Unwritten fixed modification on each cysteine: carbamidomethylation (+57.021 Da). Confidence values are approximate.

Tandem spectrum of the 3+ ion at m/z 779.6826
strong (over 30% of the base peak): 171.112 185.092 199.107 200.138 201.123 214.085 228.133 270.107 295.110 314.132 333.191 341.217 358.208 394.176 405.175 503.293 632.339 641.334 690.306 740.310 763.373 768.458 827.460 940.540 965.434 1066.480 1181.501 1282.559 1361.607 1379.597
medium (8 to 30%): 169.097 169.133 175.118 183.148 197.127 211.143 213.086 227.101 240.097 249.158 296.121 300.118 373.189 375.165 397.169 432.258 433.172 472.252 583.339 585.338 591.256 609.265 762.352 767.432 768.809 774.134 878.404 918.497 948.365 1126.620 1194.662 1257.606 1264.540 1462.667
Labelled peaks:
333.191 → y2
432.258 → y3
503.293 → y4
632.339 → y5
763.373 → y6
878.404 → y7
965.434 → y8
1066.480 → y9
1181.501 → y10
591.256 → y10^2
1282.559 → y11
1379.597 → y12
690.306 → y12^2
295.110 → b2
394.176 → b3
609.265 → b5
740.310 → b6
373.189 → y6-H2O^2
1264.540 → y11-H2O
1361.607 → y12-H2O
296.121 → internal PTD-H2O
314.132 → internal PTD
375.165 → internal M(ox)VQ
Suggested sequence: FM(ox)VQSMFAPTDTSDMEAVWK
Assignment confidence: 0.99
Alternatives: none
Formula: C103H153N23O33S3
Precursor error: +4.1 ppm
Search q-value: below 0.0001
Measured neutral mass: 2336.026 Da

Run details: The study covers Macaca mulatta and Rattus norvegicus. Conditions of this sample: material: dorsolateral prefrontal cortex; time: 19.5 years of age; age group: aged, low tau phosphorylation; extract: heat-stable fraction, total lysate (unenriched). Digestion was done with trypsin. These spectra were measured on Q Exactive.